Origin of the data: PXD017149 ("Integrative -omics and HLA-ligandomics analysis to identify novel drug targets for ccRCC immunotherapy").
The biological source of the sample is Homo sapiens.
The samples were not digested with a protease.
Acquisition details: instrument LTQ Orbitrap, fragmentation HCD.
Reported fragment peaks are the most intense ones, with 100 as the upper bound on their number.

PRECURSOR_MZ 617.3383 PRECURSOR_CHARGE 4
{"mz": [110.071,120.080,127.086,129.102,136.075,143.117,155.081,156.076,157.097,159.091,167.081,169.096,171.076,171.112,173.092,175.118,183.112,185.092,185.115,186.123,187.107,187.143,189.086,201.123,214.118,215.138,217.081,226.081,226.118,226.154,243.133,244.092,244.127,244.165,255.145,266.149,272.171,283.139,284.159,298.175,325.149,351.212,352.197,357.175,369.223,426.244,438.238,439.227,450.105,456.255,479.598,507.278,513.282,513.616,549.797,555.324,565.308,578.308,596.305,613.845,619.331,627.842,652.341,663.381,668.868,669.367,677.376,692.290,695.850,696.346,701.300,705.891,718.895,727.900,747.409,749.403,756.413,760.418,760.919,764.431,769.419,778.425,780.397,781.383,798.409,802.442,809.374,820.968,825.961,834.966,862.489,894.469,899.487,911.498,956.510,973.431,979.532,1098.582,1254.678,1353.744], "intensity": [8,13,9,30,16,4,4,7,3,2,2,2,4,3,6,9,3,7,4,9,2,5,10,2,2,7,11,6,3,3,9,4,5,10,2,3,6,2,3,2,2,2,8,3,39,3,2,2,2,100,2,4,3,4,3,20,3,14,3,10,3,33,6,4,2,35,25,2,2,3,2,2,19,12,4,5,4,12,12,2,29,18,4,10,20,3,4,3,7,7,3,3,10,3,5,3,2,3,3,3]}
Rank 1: KDTLTSRPAQGVVTTLENVSPPR
Chance of being right: 99%
Next best: n/a
Theoretical neutral mass: 2465.3238 Da | Matched intensity: 76% | Bonds covered: 17 of 22 | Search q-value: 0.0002 | From protein: Fibronectin (FN1, P02751) | Species: Homo sapiens | Precursor neutral mass: 2465.324 Da | Stretches of unproven order: K1-D2, L4-R7, A9-Q10
Ions assigned: {"internal GV-CO": 129.102, "internal GV": 157.097, "internal SP-H2O": 167.081, "internal PA": 169.096, "internal TS-H2O": 171.076, "b3^2+": 173.092, "y1": 175.118, "internal VT-H2O": 183.112, "internal SP": 185.092, "y3^2+": 185.115, "internal NV-CO": 186.123, "internal VS": 187.107, "internal TL-CO": 187.143, "internal TS": 189.086, "internal VT": 201.123, "internal NV": 214.118, "internal TL": 215.138, "internal DT": 217.081, "internal EN-H2O": 226.081, "b2-H2O": 226.118, "internal LE": 243.133, "internal EN": 244.092, "b2": 244.127, "y2-NH3": 255.145, "internal VSP-H2O": 266.149, "y2": 272.171, "internal VSP": 284.159, "y3-H2O": 351.212, "y3-NH3": 352.197, "internal LEN": 357.175, "y3": 369.223, "y4-NH3": 439.227, "y4": 456.255, "b10^2+": 549.797, "y5": 555.324, "b11^2+": 578.308, "b12-NH3^2+": 619.331, "b12^2+": 627.842, "y6-NH3": 652.341, "b13-NH3^2+": 668.868, "y6": 669.367, "b13^2+": 677.376, "b14-H2O^2+": 718.895, "b14^2+": 727.900, "b15-H2O^2+": 769.419, "b15^2+": 778.425, "y7-H2O": 780.397, "y7-NH3": 781.383, "y7": 798.409, "b7": 802.442, "b16-H2O^2+": 825.961, "b16^2+": 834.966, "y8-NH3": 894.469, "b8": 899.487, "y8": 911.498, "b18^2+": 956.510, "b10": 1098.582, "b12": 1254.678, "b13": 1353.744}